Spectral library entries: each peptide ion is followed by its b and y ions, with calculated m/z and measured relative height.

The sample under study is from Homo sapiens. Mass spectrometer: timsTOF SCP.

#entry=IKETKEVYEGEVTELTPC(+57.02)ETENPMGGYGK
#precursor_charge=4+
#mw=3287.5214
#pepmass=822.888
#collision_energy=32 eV
mass	Relative intensity (%)	ion
720.300	100.0	y13^2
412.192	85.7	y8^2
753.888	69.0	b13^2
371.229	67.5	b3
472.277	61.9	b4
1056.467	55.6	y19^2
818.409	50.8	b14^2
952.419	48.4	y9
527.237	47.6	y10^2
991.546	46.8	b8
709.334	44.4	y7
874.951	44.4	b15^2
925.475	43.7	b16^2
653.830	33.3	b11^2
823.377	31.7	y8
828.483	31.7	b7
891.887	30.2	y16^2
481.241	26.2	y5
600.372	15.9	b5
671.774	11.1	y12^2

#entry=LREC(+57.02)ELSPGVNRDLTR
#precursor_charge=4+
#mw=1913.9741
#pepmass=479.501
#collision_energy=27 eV
mass	Relative intensity (%)	ion
514.286	100.0	y9^2
465.759	61.5	y8^2
557.802	40.9	y10^2
559.266	40.7	b4
688.308	36.2	b5
389.251	18.0	y3
276.167	15.9	y2
387.714	15.8	y6^2
614.344	14.5	y11^2
399.235	14.1	b3
330.693	11.5	y5^2
344.658	11.5	b5^2
801.392	11.2	b6
270.192	10.2	b2
774.422	9.9	y6
444.716	9.1	b7^2
437.249	8.7	y7^2
678.865	8.6	y12^2
401.200	8.1	b6^2
888.424	5.6	b7
504.278	5.5	y4
660.379	3.1	y5
873.490	3.1	y7
1027.564	2.6	y9
280.136	2.5	b4^2

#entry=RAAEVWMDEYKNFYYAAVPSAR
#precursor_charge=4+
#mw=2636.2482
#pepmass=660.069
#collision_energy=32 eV
mass	Relative intensity (%)	ion
430.241	100.0	y4
428.225	66.3	b4
713.373	52.7	b6
572.793	52.1	y10^2
747.346	49.1	b12^2
333.188	43.2	y3
626.277	42.0	b10^2
499.259	39.1	y9^2
357.190	36.7	b6^2
959.440	34.9	b8
529.309	32.5	y5
1054.980	32.0	b17^2
1258.621	30.2	y11
820.880	29.6	b13^2
902.412	29.0	b14^2
983.943	27.8	b15^2
834.447	27.2	y8
527.294	26.0	b5
600.346	23.7	y6
671.383	18.9	y7
1088.483	18.3	b9
844.413	5.9	b7
997.510	5.3	y9